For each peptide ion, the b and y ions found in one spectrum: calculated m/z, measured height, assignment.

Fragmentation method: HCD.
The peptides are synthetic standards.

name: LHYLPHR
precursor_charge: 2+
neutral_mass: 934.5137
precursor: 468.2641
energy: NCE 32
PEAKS
175.119=150 y1
251.150=530 b2
312.178=20 y2
409.231=270 y3
411.722=530 y6²⁺
414.214=220 b3
522.315=260 y4
527.298=20 b4
685.378=1000 y5
822.437=30 y6
END

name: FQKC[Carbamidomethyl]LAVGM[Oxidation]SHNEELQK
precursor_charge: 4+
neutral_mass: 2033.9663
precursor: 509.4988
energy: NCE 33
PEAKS
147.113=430 y1
275.171=200 y2
276.134=320 b2
282.634=70 b4²⁺
339.176=50 b5²⁺
374.694=40 b6²⁺
388.255=180 y3
404.229=60 b3
429.871=40 y11³⁺
449.225=180 y7²⁺
492.741=230 y8²⁺
517.298=130 y4
564.260=440 b4
566.259=160 y9²⁺
587.287=80 y15³⁺
594.769=1000 y10²⁺
630.294=10 b16³⁺
644.304=580 y11²⁺
646.341=120 y5
677.344=130 b5
679.822=300 y12²⁺
736.364=50 y13²⁺
748.381=210 b6
760.384=320 y6
816.379=70 y14²⁺
824.366=40 b14²⁺
880.427=30 y15²⁺
897.442=150 y7
984.474=190 y8
1188.531=50 y10
END

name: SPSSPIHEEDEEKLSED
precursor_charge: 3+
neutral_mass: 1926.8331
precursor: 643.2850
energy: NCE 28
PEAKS
134.045=146 y1
185.092=416 b2
263.087=45 y2
272.124=34 b3
350.119=45 y3
353.680=45 b7²⁺
359.156=45 b4
418.201=45 b8²⁺
591.298=56 y5
680.281=169 y11²⁺
785.349=360 y13²⁺
789.868=56 b14²⁺
828.865=247 y14²⁺
833.384=45 b15²⁺
849.384=45 y7
872.381=1000 y15²⁺
920.908=101 y16²⁺
964.411=56 y8
1093.453=67 y9
1222.496=56 y10
END